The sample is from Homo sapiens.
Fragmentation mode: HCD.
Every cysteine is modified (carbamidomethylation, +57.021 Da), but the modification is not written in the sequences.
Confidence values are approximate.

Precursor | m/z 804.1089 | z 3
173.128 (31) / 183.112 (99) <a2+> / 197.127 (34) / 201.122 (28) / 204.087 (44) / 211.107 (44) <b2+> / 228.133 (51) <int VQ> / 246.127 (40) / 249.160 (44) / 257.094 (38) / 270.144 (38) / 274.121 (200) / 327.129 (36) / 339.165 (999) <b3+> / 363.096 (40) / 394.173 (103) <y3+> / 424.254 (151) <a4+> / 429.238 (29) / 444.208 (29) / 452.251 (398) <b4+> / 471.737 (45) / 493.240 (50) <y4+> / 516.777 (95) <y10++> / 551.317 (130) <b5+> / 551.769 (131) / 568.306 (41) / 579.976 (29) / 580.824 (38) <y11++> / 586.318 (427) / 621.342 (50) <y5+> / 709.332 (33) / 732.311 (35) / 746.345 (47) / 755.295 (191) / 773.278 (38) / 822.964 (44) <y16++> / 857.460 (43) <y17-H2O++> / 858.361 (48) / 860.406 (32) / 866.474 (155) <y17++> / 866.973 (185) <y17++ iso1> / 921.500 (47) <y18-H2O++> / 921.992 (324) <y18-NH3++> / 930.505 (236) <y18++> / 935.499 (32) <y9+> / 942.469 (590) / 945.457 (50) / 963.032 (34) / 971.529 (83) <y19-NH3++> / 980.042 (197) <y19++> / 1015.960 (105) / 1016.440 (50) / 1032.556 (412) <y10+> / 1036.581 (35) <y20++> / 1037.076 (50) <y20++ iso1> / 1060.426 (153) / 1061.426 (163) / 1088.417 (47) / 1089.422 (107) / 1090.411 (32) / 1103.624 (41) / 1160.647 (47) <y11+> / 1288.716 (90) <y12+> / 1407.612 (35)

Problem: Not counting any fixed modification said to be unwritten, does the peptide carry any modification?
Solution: Affirmative: cyclisation to pyroglutamate on the N-terminus.

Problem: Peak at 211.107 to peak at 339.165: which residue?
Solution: The gap amounts to 128.058; the matching residue is glutamine (Q) at residue mass 128.059.

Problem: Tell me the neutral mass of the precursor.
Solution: Using (m/z − 1.00728) × 3, the mass is 2409.305 Da.

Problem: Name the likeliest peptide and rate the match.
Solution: (pyro)-QVQLVQSGAEVKKPGASVKVSCK
Certainty: confident